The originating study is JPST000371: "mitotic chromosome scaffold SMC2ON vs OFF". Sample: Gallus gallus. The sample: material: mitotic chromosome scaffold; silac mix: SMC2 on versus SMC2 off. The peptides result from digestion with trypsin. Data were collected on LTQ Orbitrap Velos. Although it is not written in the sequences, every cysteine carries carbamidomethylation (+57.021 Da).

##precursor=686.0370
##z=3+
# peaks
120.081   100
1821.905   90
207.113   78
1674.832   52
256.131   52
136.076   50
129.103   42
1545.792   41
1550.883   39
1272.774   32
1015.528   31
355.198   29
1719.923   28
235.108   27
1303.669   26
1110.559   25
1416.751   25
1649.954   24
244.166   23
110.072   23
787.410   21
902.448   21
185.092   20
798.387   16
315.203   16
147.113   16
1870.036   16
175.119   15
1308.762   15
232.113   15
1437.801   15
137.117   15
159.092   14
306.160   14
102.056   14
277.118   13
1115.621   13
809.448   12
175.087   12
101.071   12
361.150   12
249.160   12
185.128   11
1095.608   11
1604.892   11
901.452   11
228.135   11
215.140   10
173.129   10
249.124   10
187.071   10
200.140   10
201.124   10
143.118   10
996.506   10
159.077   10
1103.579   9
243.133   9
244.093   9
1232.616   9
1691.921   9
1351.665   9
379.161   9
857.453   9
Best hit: ADGYVLEGK(+8.01)ELEFYLR(+10.01)K(+8.01)
Est. probability: 65%
Alternative assignments: n/a
Precursor neutral mass: 2055.089 Da
Explained peaks: {"immonium E": 102.06, "immonium F": 120.08, "immonium Y": 136.08, "y1-18": 137.12, "a2": 159.08, "b2": 187.07, "b3": 244.09, "y8": 1115.62, "y10": 1308.76, "y11": 1437.80, "y12": 1550.88, "y13": 1649.95, "y15": 1870.04}